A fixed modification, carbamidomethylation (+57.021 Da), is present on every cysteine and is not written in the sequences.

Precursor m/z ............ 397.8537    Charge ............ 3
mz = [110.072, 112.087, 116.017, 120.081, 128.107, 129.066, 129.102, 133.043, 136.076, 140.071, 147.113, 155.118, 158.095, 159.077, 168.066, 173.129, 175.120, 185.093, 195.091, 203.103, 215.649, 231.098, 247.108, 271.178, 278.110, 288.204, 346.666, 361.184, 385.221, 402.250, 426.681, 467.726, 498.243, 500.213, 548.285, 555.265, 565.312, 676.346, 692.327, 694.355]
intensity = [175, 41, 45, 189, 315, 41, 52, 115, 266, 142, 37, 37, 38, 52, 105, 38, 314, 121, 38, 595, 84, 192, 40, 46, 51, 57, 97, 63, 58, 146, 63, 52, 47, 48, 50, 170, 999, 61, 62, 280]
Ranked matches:
- (ac)-SQMEEDVRR	30%
- none of these	70%
Peak identities:
ion	m/z
Imm-R-NH3	112.087
y1-NH3	158.095
y1	175.120
y3 2+	215.649
y7 2+	467.726
b8-H2O 2+	500.213

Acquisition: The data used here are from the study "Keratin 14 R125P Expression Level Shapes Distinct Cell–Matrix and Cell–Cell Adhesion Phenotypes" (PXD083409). Source species: Homo sapiens. Sample details: material: integrin adhesion complexes from keratinocytes; time: 72 h culture; extract: DTBP-crosslinked integrin adhesion complex isolation, in-gel trypsin digestion. The enzyme used for digestion was trypsin. Which instrument? Q Exactive HF.